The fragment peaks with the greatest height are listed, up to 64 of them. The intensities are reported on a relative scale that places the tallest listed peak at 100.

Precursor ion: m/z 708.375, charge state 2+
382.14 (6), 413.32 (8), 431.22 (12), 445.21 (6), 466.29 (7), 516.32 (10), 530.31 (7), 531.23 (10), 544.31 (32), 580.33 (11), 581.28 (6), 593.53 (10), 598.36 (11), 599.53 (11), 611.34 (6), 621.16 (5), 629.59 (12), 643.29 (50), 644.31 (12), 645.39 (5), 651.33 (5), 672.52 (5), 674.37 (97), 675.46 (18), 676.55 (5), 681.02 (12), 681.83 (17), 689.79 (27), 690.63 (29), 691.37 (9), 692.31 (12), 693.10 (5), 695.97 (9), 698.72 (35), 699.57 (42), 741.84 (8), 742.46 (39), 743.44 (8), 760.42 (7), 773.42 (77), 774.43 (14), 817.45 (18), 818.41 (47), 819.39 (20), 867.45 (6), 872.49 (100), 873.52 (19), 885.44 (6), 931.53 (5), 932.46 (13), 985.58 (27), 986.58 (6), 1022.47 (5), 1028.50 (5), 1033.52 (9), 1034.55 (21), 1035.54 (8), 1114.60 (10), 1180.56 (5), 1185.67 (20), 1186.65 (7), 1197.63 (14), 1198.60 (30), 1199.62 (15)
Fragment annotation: 674.37 -> y6; 773.42 -> y7 +V; 872.49 -> y8 +V; 985.58 -> y9 +I; 1114.60 -> y10 +E; 1185.67 -> y11 +A; 593.53 -> y11++; 431.22 -> b4; 544.31 -> b5 +I; 643.29 -> b6 +V; 742.46 -> b7 +V; 413.32 -> b4-H2O; 516.32 -> a5; 699.57 -> prec-H2O++; 644.31 -> b6 M+1; 675.46 -> y6 M+1; 743.44 -> b7 M+1; 774.43 -> y7 M+1; 873.52 -> y8 M+1; 986.58 -> y9 M+1; 1186.65 -> y11 M+1
Potential peptides:
  VMAEIVVPATEEK - 0.99
PTMs: none
Elemental formula: C62H106N14O21S
Calculated mass: 1414.7378 Da
Bonds covered: 6 of 12
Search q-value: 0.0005

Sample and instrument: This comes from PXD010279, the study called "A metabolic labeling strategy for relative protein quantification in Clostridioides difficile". The sample was obtained from Clostridioides difficile 630. For digestion, trypsin was used. Instrument = LTQ Orbitrap Velos; fragmentation = CID. Expect fragment mass errors of up to 0.5 m/z.